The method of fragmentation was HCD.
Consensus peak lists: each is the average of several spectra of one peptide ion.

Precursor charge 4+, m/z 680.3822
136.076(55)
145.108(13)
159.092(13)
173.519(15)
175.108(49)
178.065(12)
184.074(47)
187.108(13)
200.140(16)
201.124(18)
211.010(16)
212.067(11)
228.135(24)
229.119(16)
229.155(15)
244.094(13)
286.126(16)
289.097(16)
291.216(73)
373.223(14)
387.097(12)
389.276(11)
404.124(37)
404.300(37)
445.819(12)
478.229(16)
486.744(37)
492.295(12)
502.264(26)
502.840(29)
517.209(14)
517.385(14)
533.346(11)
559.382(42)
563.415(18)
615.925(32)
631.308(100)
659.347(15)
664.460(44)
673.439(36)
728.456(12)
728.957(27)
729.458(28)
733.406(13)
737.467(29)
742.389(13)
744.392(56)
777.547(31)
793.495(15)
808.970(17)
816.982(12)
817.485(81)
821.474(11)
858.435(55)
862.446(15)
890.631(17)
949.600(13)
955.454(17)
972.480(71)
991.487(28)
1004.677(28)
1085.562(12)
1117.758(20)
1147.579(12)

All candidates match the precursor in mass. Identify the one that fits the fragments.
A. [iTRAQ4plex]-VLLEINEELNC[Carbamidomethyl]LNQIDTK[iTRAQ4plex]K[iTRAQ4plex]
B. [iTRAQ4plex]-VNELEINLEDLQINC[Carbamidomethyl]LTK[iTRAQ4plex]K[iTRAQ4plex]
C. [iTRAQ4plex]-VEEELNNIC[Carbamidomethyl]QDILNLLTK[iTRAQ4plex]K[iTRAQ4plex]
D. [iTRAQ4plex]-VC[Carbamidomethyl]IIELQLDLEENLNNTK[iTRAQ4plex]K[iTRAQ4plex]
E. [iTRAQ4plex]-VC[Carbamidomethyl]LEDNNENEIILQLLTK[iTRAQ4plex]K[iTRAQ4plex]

C
Ion types: b and y; matched: 3 for A, 5 for B, 22 for C, 3 for D and 7 for E.

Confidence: confident
Peak annotations: cleaved tag at 145.108, int LN-CO at 200.140, int DI-CO at 201.124, int LN at 228.135, int DI at 229.119, int QD at 244.094, int C[Carbamidomethyl]Q at 289.097, y1 at 291.216, b2 at 373.223, y4^2+ at 389.276, int C[Carbamidomethyl]QD at 404.124, y5^2+ at 445.819, b3 at 502.264, y6^2+ at 502.840, int IC[Carbamidomethyl]QD at 517.209, y7^2+ at 559.382, y2 at 563.415, y8^2+ at 615.925, b4 at 631.308, y3 at 664.460, y9^2+ at 673.439, y10-H2O^2+ at 728.456, y10-NH3^2+ at 728.957, y10-NH3^2+ isotope at 729.458, y10^2+ at 737.467, b5 at 744.392, y4 at 777.547, y11-NH3^2+ at 808.970, y11^2+ at 817.485, b6 at 858.435, y5 at 890.631, b7-NH3 at 955.454, b7 at 972.480, y6 at 1004.677, b8 at 1085.562, y7 at 1117.758